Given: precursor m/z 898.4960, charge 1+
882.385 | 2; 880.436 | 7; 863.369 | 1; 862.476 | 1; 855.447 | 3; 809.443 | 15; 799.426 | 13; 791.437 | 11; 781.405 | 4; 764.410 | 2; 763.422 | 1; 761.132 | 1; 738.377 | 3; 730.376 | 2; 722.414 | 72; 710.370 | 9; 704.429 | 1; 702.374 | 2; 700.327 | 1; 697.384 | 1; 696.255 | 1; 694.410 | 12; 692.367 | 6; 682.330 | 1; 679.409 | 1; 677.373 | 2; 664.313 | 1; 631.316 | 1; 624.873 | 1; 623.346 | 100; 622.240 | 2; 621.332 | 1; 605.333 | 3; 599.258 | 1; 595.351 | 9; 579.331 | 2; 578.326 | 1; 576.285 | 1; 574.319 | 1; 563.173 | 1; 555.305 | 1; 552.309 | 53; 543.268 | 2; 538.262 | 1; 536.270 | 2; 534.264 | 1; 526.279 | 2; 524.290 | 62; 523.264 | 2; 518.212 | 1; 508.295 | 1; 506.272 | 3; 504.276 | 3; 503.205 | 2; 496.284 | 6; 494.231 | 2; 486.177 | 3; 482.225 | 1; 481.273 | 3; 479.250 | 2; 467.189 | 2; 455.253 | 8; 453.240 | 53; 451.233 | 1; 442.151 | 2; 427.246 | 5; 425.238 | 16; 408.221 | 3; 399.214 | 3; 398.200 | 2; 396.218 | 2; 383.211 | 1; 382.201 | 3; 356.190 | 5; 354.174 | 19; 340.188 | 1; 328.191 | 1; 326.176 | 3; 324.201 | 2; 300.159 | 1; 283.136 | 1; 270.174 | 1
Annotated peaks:
574.319: y7
702.374: y9
799.426: y10
382.201: b5
453.240: b6
552.309: b7
623.346: b8
722.414: b9
809.443: b10
781.405: y10-H2O
605.333: b8-H2O
791.437: b10-H2O
595.351: a8
694.410: a9
270.174: int(VAV)
283.136: int(PAGG)
354.174: int(PAGGA)
383.211: b5 M+1
Likeliest peptide: VPAGGAVAVSA
P(correct): 0.99
Modifications: none
Molecular formula: C39H67N11O13
Calculated mass: 897.4920 Da
Mass error: -3.6 ppm
Bonds covered: 9 of 10
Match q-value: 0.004
Source protein: Large ribosomal subunit protein P2 (RPLP2, P05387)
Position in protein: 65-75
Neutral mass: 897.489 Da
Residues whose order the peaks leave open: A3-G4

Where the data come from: Sample source (organism): Homo sapiens. The sample: material: pleural effusion cells; clinical group: epithelioid malignant pleural mesothelioma; extract: HLA class I peptides (W6/32 immunoprecipitation). A protease was not used on the sample before the peptides were measured. The mass spectrometer used for acquisition was Bruker Daltonics timsTOF series.